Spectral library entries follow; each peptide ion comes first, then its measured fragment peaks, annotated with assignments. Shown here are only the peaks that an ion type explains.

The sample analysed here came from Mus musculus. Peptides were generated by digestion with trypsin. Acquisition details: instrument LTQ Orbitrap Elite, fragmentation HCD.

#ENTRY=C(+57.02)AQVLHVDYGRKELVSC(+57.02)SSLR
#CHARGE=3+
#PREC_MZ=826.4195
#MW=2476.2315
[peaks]
[133.043, 9] [a1+];[136.076, 12] [imm(Y)];[175.119, 45] [y1+];[200.139, 7] [internal QV-CO];[204.080, 30] [a2+]
[228.134, 6] [internal QV];[232.075, 32] [b2+];[251.152, 10] [internal LH];[350.219, 7] [internal VLH];[360.134, 74] [b3+]
[431.205, 11] [a4+];[459.200, 21] [b4+];[709.336, 15] [b6+];[769.391, 14] [y13-NH3++];[777.905, 100] [y13++]
[808.397, 16] [y7+];[820.737, 10] [prec-NH3+++];[884.953, 41] [b15++];[921.481, 12] [y8+];[944.485, 9] [y16-H2O++]
[953.483, 94] [y16++];[1001.507, 8] [y17-NH3++];[1010.024, 78] [y17++];[1059.560, 26] [y18++];[1060.061, 37] [y18++ M+1]
[1123.595, 19] [y19++];[1124.096, 30] [y19++ M+1];[1178.615, 12] [y10+];[1410.678, 7] [b12-NH3+]
Probability: 0.99

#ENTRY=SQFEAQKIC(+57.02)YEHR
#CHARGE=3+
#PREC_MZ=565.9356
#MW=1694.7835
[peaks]
[120.081, 20] [imm(F)];[136.076, 6] [imm(Y)];[175.119, 28] [y1+];[188.103, 8] [a2+];[198.087, 6] [b2-H2O+]
[199.071, 14] [b2-NH3+];[200.103, 13] [internal AQ];[216.098, 100] [b2+];[249.123, 18] [internal FE-CO];[257.161, 5] [internal QK]
[259.108, 4] [internal FE-H2O];[277.118, 30] [internal FE];[311.135, 4] [internal EAQ-H2O];[312.178, 42] [y2+];[328.197, 4] [internal AQK]
[329.145, 4] [internal EAQ];[348.156, 12] [internal FEA];[363.168, 9] [b3+];[441.219, 13] [y3+];[441.283, 4] [internal AQKI]
[476.213, 6] [internal QFEA];[503.250, 17] [y7++];[558.279, 12] [y8-H2O++];[558.768, 21] [y8-NH3++];[602.798, 40] [y9++]
[604.288, 25] [y4+];[658.313, 19] [y10-H2O++];[667.319, 36] [y10++];[732.341, 9] [y11-NH3++];[740.852, 84] [y11++]
[747.292, 4] [y5-NH3+];[764.313, 73] [y5+];[796.369, 16] [y12-NH3++];[877.397, 61] [y6+];[1005.490, 31] [y7+]
[1133.544, 7] [y8+];[1204.582, 7] [y9+]
Probability: 0.99

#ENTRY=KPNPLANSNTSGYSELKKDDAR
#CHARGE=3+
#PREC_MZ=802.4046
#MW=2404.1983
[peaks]
[136.075, 15] [imm(Y)];[175.118, 22] [y1+];[208.143, 6] [b2-H2O+];[212.102, 18] [internal PN];[226.154, 13] [b2+]
[246.155, 100] [y2+];[282.180, 7] [internal PLA];[322.187, 13] [b3-H2O+];[340.197, 11] [b3+];[361.182, 15] [y3+]
[396.223, 8] [internal NPLA];[423.246, 7] [y7++];[476.209, 15] [y4+];[531.281, 8] [y9++];[604.303, 28] [y5+]
[732.398, 20] [y6+];[796.404, 14] [prec-H2O+++];[845.478, 16] [y7+];[892.915, 7] [y16++];[928.436, 9] [y17++]
[928.944, 11] [y17++ M+1];[974.522, 12] [y8+];[1024.992, 8] [y19-NH3++];[1025.491, 13] [y19-NH3++ M+1];[1033.504, 20] [y19++]
[1061.558, 16] [y9+];[1080.522, 10] [b20++];[1081.028, 19] [b20++ M+1];[1090.523, 7] [y20++];[1181.587, 11] [b12+]
[1224.626, 6] [y10+];[1281.645, 13] [y11+];[1368.666, 12] [y12+];[1469.704, 6] [y13+]
Probability: 0.99

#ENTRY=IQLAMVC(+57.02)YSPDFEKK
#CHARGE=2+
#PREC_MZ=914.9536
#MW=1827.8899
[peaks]
[129.102, 33] [y1-H2O+];[136.075, 26] [imm(Y)];[147.113, 11] [y1+];[185.129, 7] [internal LA];[214.155, 11] [a2+]
[225.123, 18] [b2-NH3+];[242.150, 100] [b2+];[275.209, 12] [y2+];[313.187, 14] [internal QLA];[316.170, 8] [internal LAM]
[355.233, 37] [b3+];[404.249, 7] [y3+];[415.238, 8] [internal LAMV];[426.273, 16] [b4+];[444.228, 10] [internal QLAM]
[489.199, 12] [internal PDFE];[551.319, 16] [y4+];[617.293, 19] [internal PDFEK];[763.398, 43] [y6+];[794.377, 8] [y13++]
[833.390, 11] [y7-NH3+];[850.429, 34] [y7+];[1013.496, 16] [y8+];[1173.518, 49] [y9+];[1272.586, 32] [y10+]
[1403.622, 38] [y11+];[1474.662, 34] [y12+];[1587.740, 29] [y13+]
Probability: 0.99